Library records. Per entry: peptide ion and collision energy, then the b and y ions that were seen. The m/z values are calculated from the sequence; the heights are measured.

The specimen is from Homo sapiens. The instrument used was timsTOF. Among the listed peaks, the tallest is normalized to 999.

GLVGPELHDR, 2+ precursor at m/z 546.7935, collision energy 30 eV
'427.205': 229 (y3)
'540.289': 293 (y4)
'666.382': 213 (b7)
'669.331': 185 (y5)
'766.384': 194 (y6)
'823.406': 999 (y7)
'922.474': 165 (y8)

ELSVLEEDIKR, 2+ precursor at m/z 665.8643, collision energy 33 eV
'303.214': 645 (y2)
'330.166': 629 (b3)
'416.298': 448 (y3)
'429.234': 976 (b4)
'531.325': 598 (y4)
'542.318': 385 (b5)
'660.367': 795 (y5)
'789.410': 598 (y6)
'902.494': 755 (y7)
'1001.563': 94 (y8)
'1088.595': 999 (y9)

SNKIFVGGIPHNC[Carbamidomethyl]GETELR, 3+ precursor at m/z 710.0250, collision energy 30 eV
'443.261': 530 (b4)
'518.293': 530 (y4)
'590.330': 622 (b5)
'606.775': 846 (y10 2+)
'632.844': 591 (b12 2+)
'689.398': 530 (b6)
'712.859': 479 (b13 2+)
'720.338': 846 (y13 2+)
'769.873': 999 (y14 2+)
'843.407': 734 (y15 2+)
'899.949': 918 (y16 2+)
'916.525': 683 (b9)
'963.996': 734 (y17 2+)
'978.431': 724 (y8)

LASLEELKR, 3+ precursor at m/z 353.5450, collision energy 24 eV
'416.298': 707 (y3)
'437.753': 681 (y7 2+)
'545.341': 681 (y4)
'674.383': 999 (y5)
'787.467': 195 (y6)
'874.499': 592 (y7)

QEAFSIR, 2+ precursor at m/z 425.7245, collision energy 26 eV
'258.108': 685 (b2)
'288.203': 363 (y2)
'375.235': 768 (y3)
'522.303': 831 (y4)
'593.341': 999 (y5)
'722.383': 761 (y6)

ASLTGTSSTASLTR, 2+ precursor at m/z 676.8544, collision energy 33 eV
'430.230': 789 (b5)
'476.283': 999 (y4)
'547.320': 542 (y5)
'648.367': 777 (y6)
'735.400': 987 (y7)
'806.389': 974 (b9)
'822.432': 876 (y8)
'923.479': 382 (y9)
'964.458': 913 (b11)
'980.501': 715 (y10)
'1081.548': 826 (y11)

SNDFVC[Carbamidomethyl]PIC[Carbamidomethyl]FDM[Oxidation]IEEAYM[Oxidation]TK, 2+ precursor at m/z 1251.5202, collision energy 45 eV
'464.178': 685 (b4)
'563.246': 720 (b5)
'723.277': 999 (b6)
'1000.466': 616 (y8)
'1093.444': 709 (b9)
'1569.627': 848 (y12)

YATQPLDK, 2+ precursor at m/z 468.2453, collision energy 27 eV
'235.108': 271 (b2)
'262.140': 502 (y2)
'375.224': 596 (y3)
'472.277': 999 (y4)
'674.351': 320 (b6)
'701.383': 389 (y6)
'772.420': 103 (y7)

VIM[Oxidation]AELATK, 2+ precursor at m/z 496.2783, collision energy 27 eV
'319.198': 631 (y3)
'360.195': 471 (b3)
'561.324': 485 (y5)
'632.361': 424 (y6)
'673.359': 391 (b6)
'779.397': 999 (y7)
'845.444': 405 (b8)

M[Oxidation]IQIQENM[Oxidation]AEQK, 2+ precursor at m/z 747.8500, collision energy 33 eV
'389.185': 692 (b3)
'404.214': 878 (y3)
'475.251': 680 (y4)
'502.269': 626 (b4)
'630.328': 692 (b5)
'736.329': 823 (y6)
'759.371': 724 (b6)
'865.372': 834 (y7)
'873.413': 472 (b7)
'993.431': 263 (y8)
'1106.515': 999 (y9)
'1234.573': 307 (y10)